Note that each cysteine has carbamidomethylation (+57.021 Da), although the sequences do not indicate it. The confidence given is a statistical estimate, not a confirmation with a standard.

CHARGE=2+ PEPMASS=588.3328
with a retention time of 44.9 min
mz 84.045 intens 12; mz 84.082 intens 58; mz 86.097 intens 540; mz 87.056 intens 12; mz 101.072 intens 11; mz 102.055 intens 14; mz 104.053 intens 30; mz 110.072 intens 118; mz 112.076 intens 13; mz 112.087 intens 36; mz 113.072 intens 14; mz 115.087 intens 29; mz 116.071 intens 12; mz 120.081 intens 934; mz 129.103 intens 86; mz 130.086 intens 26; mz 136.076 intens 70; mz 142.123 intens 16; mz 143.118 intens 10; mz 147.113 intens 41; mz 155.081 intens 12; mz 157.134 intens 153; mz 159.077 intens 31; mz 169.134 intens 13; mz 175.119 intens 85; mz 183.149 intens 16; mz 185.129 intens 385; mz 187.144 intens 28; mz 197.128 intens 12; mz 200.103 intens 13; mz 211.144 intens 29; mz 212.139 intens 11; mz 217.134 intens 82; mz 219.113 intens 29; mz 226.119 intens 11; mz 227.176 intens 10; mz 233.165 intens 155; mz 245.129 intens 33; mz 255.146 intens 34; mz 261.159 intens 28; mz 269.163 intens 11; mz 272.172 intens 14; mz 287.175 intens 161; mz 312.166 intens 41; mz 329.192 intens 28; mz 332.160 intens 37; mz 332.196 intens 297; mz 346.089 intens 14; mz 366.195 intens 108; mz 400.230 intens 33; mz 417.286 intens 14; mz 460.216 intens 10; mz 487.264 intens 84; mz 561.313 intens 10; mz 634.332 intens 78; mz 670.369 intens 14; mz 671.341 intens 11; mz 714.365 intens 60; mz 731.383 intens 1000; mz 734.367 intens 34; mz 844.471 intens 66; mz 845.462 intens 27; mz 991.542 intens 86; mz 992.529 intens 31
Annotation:
L/I immonium	86.097
R-NH3 immonium	112.087
F immonium	120.081
int. GP	155.081
a2	157.134
int. SA	159.077
y1	175.119
int. IP-CO	183.149
b2	185.129
int. IP	211.144
int. PF-CO	217.134
int. AF	219.113
int. AGP	226.119
int. FI-CO	233.165
int. PF	245.129
y2-NH3	255.146
int. FI	261.159
y2	272.172
y3-NH3	312.166
y3	329.192
int. PFS	332.160
b3	332.196
y7 2+	366.195
y4	400.230
int. PFSAG	460.216
y5	487.264
y6	634.332
y7	731.383
y8	844.471
y9	991.542
ID: LAFIPFSAGPR
How sure: 99%
Close rivals: none in contention
Modifications: none
Matched intensity: 81%
Cleavages seen: 9 of 10
Measured neutral mass: 1174.651 Da

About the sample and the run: The sample comes from Homo sapiens. The sample: material: lung tissue; clinical group: lung squamous cell carcinoma tumor; method: label-free LC-MS/MS, Q Exactive, basic reversed-phase fractionation; fraction: bRPLC fraction 08. Precursors were fragmented using HCD.